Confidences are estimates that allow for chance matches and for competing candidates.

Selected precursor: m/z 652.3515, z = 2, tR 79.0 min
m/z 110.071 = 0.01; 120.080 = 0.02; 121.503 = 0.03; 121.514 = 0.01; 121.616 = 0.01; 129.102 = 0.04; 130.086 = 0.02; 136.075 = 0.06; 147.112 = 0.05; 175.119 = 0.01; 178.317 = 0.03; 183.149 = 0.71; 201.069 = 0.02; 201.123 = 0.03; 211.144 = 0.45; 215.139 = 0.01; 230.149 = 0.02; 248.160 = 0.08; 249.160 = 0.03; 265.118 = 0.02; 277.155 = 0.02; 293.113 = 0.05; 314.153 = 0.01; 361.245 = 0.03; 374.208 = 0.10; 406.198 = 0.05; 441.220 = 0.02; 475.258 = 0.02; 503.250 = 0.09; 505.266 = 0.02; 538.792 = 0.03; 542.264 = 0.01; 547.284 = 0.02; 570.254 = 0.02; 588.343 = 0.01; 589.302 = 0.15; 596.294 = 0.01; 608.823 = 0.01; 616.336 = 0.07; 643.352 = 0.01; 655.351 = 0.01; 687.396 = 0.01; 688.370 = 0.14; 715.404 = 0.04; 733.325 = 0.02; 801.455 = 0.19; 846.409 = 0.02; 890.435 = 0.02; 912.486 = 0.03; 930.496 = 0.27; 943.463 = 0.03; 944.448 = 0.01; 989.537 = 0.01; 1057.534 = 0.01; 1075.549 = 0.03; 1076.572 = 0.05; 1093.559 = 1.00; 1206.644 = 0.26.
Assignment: PLYELVC[Nethylmaleimide]ITK
Estimated confidence: 0.99
PTMs: N-ethylmaleimide on C7; Elemental formula: C61H98N12O17S; Calculated monoisotopic mass: 1302.6894 Da; Precursor error: -0.7 ppm; Bonds covered: 9 of 9; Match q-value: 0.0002; Precursor neutral mass: 1302.688 Da
Peak annotations: y1 (147.112); y2 (248.160); y3 (361.245); y4 (589.302); y5 (688.370); y6 (801.455); y7 (930.496); y8 (1093.559); y8++ (547.284); y9 (1206.644); b2 (211.144); b3 (374.208); b4 (503.250); b5 (616.336); b6 (715.404); b7 (943.463); y1-H2O (129.102); y1-NH3 (130.086); y2-H2O (230.149); y7-H2O (912.486); y8-H2O (1075.549); a2 (183.149); a4 (475.258); a5 (588.343); prec-H2O++ (643.352); int IT (215.139); int LY-CO (249.160); int YE-CO (265.118); int LY (277.155); int YE (293.113); int LYE (406.198); int LVC[Nethylmaleimide] (441.220); int YELV (505.266); int VC[Nethylmaleimide]IT (542.264); Y immonium (136.075)

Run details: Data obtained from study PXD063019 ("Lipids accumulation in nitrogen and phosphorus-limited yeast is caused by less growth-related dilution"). The study covers Yarrowia lipolytica and Rhodotorula toruloides. Peptides were generated by digestion with trypsin. MS/MS fragmentation: HCD.